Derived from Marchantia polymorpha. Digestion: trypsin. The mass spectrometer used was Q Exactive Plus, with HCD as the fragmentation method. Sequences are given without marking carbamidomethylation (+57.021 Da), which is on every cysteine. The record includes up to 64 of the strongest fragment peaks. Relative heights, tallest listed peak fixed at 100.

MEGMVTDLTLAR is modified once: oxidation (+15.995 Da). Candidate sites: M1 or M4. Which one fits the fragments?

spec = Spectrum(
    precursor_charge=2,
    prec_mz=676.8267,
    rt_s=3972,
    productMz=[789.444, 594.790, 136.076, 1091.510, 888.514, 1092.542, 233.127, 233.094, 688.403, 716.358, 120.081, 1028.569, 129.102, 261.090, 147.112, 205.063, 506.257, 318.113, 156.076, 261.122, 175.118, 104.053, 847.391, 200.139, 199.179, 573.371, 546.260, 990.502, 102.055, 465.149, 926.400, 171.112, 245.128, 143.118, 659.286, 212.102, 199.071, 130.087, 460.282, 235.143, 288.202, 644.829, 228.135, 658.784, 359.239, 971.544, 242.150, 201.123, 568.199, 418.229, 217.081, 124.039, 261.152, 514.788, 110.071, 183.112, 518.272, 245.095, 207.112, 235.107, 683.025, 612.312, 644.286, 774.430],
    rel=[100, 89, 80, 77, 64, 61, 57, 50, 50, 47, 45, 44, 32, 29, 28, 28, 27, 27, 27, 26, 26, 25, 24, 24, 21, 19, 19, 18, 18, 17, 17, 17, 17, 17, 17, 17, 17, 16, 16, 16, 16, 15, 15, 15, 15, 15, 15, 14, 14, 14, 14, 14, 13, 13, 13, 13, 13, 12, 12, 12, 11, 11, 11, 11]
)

Modification site M4, peptide MEGM(ox)VTDLTLAR. ion(s): b2 at 261.090, b3 at 318.113 and y9^2 at 518.272 | fits: M4 | does not fit: M1.

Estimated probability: 0.90
Annotated peaks: 789.444 y7, 888.514 y8, 233.094 a2, 688.403 y6, 1028.569 y10-64, 261.090 b2, 318.113 b3, 175.118 y1, 104.053 M immonium, 573.371 y5, 102.055 E immonium, 465.149 b4, 460.282 y4, 644.829 precursor-64^2, 359.239 y3, 971.544 y9-64, 518.272 y9^2